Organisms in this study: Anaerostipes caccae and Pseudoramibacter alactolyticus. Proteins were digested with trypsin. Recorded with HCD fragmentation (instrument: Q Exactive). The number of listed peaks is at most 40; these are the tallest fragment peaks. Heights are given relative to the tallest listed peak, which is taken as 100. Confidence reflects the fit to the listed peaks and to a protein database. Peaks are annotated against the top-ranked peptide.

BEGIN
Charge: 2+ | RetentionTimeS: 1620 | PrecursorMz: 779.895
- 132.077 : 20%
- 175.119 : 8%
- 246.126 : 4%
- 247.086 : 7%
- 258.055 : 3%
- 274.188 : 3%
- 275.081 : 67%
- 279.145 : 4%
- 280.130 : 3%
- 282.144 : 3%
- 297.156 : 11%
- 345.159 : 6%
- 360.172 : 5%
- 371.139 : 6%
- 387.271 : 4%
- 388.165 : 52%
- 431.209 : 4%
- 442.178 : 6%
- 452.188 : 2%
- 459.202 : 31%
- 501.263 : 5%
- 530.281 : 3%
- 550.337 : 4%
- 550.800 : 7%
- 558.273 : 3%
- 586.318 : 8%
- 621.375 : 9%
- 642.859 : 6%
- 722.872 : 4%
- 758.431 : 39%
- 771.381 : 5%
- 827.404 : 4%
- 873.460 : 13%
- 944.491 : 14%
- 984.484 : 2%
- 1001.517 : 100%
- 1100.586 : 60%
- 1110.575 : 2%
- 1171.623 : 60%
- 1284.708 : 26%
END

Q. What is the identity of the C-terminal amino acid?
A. It is arginine (R).

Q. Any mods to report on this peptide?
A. Yes. To be listed: carbamidomethylation on C2.

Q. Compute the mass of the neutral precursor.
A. Neutral mass = 2 × (m/z − 1.00728) = 1557.775 Da.

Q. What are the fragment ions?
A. y1 +R 175.119 | y2 +V 274.188 | y3 +L 387.271 | y4 +Y 550.337 | y5 +A 621.375 | y6 +H 758.431 | y7 +D 873.460 | y8 +A 944.491 | y9 +G 1001.517 | y9^2+ 501.263 | y10 +V 1100.586 | y10^2+ 550.800 | y11 +A 1171.623 | y11^2+ 586.318 | y12 +L 1284.708 | y12^2+ 642.859 | y13^2+ +C[+57.0215] 722.872 | b2 +NC[+57.0215] 275.081 | b3 +L 388.165 | b4 +A 459.202 | b5 +V 558.273 | y9-17 984.484 | b2-17 258.055 | b3-17 371.139 | b4-17 442.178 | a2 247.086 | a3 360.172 | a4 431.209 | parent-17^2+ 771.381 | C[+57.0215]LA internal 345.159

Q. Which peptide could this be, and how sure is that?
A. {"NC[+57.0215]LAVGADHAYLVR": "99%"}

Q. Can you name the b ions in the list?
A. b2, b3, b4 and b5.

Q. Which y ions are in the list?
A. y1, y2, y3, y4, y5, y6, y7, y8, y9, y10, y11, y12 and y13.

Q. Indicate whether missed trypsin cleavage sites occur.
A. Missed sites: 0.